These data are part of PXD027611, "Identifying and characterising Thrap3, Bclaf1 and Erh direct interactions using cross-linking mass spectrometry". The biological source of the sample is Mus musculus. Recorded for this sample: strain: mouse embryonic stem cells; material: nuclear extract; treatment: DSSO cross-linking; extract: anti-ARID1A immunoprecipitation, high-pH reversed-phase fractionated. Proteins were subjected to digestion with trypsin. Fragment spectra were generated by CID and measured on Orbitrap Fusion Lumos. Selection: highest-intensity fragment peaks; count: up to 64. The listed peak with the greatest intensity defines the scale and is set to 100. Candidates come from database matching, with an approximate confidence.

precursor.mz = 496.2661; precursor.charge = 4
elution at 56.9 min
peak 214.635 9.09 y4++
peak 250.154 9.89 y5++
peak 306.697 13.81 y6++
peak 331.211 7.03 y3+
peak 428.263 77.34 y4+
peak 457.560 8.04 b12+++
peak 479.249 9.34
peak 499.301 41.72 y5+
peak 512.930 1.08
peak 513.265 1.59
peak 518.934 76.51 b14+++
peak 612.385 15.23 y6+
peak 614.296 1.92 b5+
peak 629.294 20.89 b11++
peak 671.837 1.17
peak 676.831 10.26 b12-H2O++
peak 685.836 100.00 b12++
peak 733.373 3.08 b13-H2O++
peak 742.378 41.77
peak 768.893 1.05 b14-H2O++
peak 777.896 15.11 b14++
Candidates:
- HAIYEKLDDDGLIAPGVR (confidence 90%)
Modifications: none
Molecular formula: C88H140N24O28
Precursor mass error: +4.2 ppm
Intensity explained: 88%
Backbone bonds with an ion: 6 of 17
Protein: DNA-directed RNA polymerase II subunit RPB2 (Polr2b, Q8CFI7)
Residues: 842-859
Protein's organism: Mus musculus
Neutral mass: 1981.035 Da
Residues whose order the peaks leave open: H1-E5, K6-G11, G16-R18